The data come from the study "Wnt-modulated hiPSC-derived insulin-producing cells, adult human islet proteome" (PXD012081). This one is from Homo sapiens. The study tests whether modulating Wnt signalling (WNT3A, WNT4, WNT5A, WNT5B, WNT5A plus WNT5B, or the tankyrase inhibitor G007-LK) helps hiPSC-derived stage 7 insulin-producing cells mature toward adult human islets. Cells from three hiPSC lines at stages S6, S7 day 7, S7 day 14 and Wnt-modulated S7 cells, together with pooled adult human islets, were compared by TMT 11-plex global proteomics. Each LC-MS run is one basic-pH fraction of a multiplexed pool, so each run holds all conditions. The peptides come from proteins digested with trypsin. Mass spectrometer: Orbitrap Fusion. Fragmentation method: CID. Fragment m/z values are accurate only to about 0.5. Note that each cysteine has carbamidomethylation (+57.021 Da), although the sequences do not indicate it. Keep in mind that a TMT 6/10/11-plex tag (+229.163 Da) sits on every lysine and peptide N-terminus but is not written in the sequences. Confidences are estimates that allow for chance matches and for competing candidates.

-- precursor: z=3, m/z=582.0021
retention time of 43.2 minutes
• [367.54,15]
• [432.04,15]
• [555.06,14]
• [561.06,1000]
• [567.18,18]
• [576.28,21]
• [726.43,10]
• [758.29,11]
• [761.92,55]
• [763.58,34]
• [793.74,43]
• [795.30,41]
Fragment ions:
- y_5-H2O++, 561.06
- precursor-H2O+++, 576.28
Top hit: FQTM[Oxidation]EEKK
Match confidence: 0.90
Elemental formula: C69[13C]12H133N14[15N]3O22S
Calculated mass: 1742.9845 Da
Precursor mass error: -0.0 ppm
Share of listed intensity explained: 80%
Bond coverage: 0 of 7
Protein's organism: Homo sapiens
Measured neutral mass: 1742.984 Da